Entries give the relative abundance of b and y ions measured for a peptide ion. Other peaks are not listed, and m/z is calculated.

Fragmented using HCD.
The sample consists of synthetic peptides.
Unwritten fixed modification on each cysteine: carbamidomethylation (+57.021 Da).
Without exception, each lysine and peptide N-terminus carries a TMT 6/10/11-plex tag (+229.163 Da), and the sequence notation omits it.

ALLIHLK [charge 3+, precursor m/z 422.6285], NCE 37
527.375,100 "b3"
489.360,76 "y2"
414.291,67 "b2"
376.276,56 "y1"
640.460,40 "b4"
313.713,20 "y3^2"
626.419,20 "y3"
301.207,18 "b1"
389.263,4 "b5^2"
739.503,2 "y4"
777.518,1 "b5"

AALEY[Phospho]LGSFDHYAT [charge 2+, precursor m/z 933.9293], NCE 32
838.882,100 "b12^2"
757.350,86 "b11^2"
874.400,63 "b13^2"
1376.634,48 "b10"
970.485,30 "b6"
614.371,28 "b4"
857.401,28 "b5"
491.225,27 "y4"
372.244,16 "b2"
1027.506,16 "b7"
485.328,15 "b3"
301.207,14 "b1"
1114.538,14 "b8"
897.374,10 "y8"
606.252,9 "y5"
840.352,7 "y7"
753.320,4 "y6"
1010.458,4 "y9"

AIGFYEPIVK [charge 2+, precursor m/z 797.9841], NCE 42
301.207,100 "b1"
376.276,81 "y1"
685.481,53 "y4"
618.381,49 "b4"
471.313,43 "b3"
475.344,38 "y2"
414.291,27 "b2"
910.487,27 "b6"
781.445,25 "b5"
814.524,11 "y5"
1007.540,8 "b7"
588.428,6 "y3"
977.587,5 "y6"

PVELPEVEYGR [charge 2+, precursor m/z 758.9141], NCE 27
395.204,100 "y3"
668.418,75 "b4"
555.334,70 "b3"
623.315,47 "y5"
849.410,44 "y7"
1122.624,38 "b8"
426.291,36 "b2"
894.513,33 "b6"
962.494,28 "y8"
175.119,22 "y1"
1091.537,15 "y9"
993.582,9 "b7"
1342.709,8 "b10"
232.140,7 "y2"
1190.605,7 "y10"
524.246,6 "y4"
1285.688,4 "b9"
327.223,3 "b1"
752.357,1 "y6"

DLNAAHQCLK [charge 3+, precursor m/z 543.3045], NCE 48
572.324,100 "b3"
643.361,79 "b4"
376.276,46 "y1"
714.398,44 "b5"
345.197,41 "b1"
458.281,30 "b2"
489.360,23 "y2"
649.390,22 "y3"
777.449,8 "y4"
642.358,4 "y9^2"
426.232,3 "b6^2"
490.262,2 "b7^2"
851.457,1 "b6"

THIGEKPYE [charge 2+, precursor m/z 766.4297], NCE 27
562.845,100 "b6^2"
767.425,71 "b5"
951.498,62 "y6"
692.903,55 "b8^2"
581.361,45 "b3"
468.277,38 "b2"
331.218,35 "b1"
765.434,33 "y4"
1064.583,25 "y7"
1201.641,22 "y8"
601.324,18 "y8^2"
408.177,12 "y3"
638.382,7 "b4"
894.477,6 "y5"
1124.683,6 "b6"
611.371,5 "b7^2"

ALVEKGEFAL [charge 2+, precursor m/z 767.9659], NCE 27
702.419,100 "b9^2"
666.900,65 "b8^2"
593.366,53 "b7^2"
301.207,22 "b1"
500.334,20 "b5^2"
414.291,19 "b2"
513.360,15 "b3"
642.402,12 "b4"
893.529,10 "y6"
1022.572,7 "y7"
1121.640,7 "y8"
1234.724,7 "y9"
528.845,6 "b6^2"
617.866,1 "y9^2"

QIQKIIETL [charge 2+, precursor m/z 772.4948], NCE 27
656.424,100 "b7^2"
591.902,64 "b6^2"
706.948,60 "b8^2"
535.360,36 "b5^2"
358.229,20 "b1"
478.818,12 "b4^2"
471.313,11 "b2"
599.371,5 "b3"
1186.761,5 "y8"
1073.677,4 "y7"
233.150,3 "y2"
945.618,3 "y6"
362.192,1 "y3"
956.629,1 "b4"
1069.713,1 "b5"